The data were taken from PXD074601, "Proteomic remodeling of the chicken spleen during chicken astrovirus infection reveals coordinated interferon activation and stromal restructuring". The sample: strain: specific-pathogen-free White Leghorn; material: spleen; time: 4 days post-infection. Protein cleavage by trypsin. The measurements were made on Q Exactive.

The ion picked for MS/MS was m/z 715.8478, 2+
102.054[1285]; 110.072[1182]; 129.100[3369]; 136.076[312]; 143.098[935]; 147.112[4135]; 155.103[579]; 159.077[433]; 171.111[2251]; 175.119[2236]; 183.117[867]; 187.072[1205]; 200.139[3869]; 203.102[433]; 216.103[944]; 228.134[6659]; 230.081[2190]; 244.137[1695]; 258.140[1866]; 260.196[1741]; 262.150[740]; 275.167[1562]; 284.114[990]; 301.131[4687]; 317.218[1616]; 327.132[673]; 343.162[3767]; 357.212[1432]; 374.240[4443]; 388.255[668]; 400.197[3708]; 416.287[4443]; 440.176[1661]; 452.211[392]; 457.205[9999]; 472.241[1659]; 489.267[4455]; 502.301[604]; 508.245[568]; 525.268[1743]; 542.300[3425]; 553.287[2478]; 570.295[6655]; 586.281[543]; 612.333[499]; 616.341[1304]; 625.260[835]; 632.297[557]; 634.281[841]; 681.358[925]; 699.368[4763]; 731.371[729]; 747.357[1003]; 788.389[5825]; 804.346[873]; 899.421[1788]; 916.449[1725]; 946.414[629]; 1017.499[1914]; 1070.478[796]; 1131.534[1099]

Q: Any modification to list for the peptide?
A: None.

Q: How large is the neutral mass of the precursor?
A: 1429.681 Da, i.e. (m/z − 1.00728) × 2.

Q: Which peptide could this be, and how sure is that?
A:
1. IGENTQGDNNLQK (near certain)

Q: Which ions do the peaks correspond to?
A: y1 +K (147.112) | y2 +Q (275.167) | y3 +L (388.255) | y4 +N (502.301) | y5 +N (616.341) | y6 +D (731.371) | y7 +G (788.389) | y8 +Q (916.449) | y9 +T (1017.499) | y10 +N (1131.534) | b2 +IG (171.111) | y2-NH3 (258.140) | y8-NH3 (899.421) | internal DNNL (457.205) | immonium E (102.054)

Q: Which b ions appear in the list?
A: b2.

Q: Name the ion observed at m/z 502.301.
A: Ion y4 is the peak at m/z 502.301: the last 4 residues (NLQK), charge 1+.

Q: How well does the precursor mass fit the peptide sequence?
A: The error is +0.9 ppm, given a calculated m/z of 715.8471.

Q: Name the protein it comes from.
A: Ubiquitin-protein ligase E3A (UBE3A, A0A8V0YL05), residues 254 to 266.